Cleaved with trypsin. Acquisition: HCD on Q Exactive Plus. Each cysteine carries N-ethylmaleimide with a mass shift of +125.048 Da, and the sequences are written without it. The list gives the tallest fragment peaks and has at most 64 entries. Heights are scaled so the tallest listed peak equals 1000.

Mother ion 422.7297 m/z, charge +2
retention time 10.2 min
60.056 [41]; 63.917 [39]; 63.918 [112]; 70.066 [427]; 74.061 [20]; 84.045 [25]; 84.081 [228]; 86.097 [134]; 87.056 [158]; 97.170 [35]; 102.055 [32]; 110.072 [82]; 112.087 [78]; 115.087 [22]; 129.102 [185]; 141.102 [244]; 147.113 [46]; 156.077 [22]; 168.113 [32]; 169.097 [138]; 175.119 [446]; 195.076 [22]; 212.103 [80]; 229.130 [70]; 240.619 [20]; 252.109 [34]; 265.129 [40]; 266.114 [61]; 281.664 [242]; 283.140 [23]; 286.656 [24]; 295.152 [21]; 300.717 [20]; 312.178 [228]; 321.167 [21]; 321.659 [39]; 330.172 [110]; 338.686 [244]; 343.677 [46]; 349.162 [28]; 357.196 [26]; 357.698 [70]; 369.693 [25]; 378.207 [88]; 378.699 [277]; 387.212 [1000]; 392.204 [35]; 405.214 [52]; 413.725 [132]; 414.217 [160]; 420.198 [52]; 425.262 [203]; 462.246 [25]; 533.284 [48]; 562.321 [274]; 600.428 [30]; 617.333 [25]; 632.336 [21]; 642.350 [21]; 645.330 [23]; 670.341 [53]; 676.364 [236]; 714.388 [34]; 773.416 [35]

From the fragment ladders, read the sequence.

At charge 2+, a precursor m/z of 422.7297 gives a neutral mass of 843.445 Da.

y series, C-terminal end first, starting from the mass of water plus a proton (19.018):
y1 175.119: +156.101 = R
y2 312.178: +137.059 = H
y3 425.262: +113.084 = L/I
y4 562.321: +137.059 = H
y5 676.364: +114.043 = N
y6 773.416: +97.052 = P
MH+ minus the last y ion: 71.04 = A

b series, N-terminal end first, starting from the mass of a proton (1.007):
b2 169.097: +168.090 = a gap that could be A + P
b3 283.140: +114.043 = N
b4 420.198: +137.058 = H
b5 533.284: +113.086 = L/I
b6 670.341: +137.057 = H
From the last b ion to the whole peptide (MH+ - H2O): 156.10 = R

APNHLHR is the matched peptide, and its calculated mass is 843.446 Da. Telling L from I takes more than these masses.

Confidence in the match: 0.99
Peak annotations: y1 +R 175.119 | y2 +H 312.178 | y3 +L 425.262 | y4 +H 562.321 | y4^2+ 281.664 | y5 +N 676.364 | y5^2+ 338.686 | y6 +P 773.416 | y6^2+ 387.212 | b2 +AP 169.097 | b3 +N 283.140 | b4 +H 420.198 | b5 +L 533.284 | b6 +H 670.341 | y2-NH3 295.152 | y5-NH3^2+ 330.172 | y6-NH3^2+ 378.699 | b3-H2O 265.129 | b3-NH3 266.114 | a2 141.102 | a4 392.204 | a6 642.350 | p-H2O^2+ 413.725 | p-NH3^2+ 414.217 | PN internal 212.103 | NH internal 252.109 | PNH internal 349.162 | PNHL internal 462.246 | imm. P 70.066 | imm. L/I 86.097 | imm. N 87.056 | imm. H 110.072 | imm. R-NH3 112.087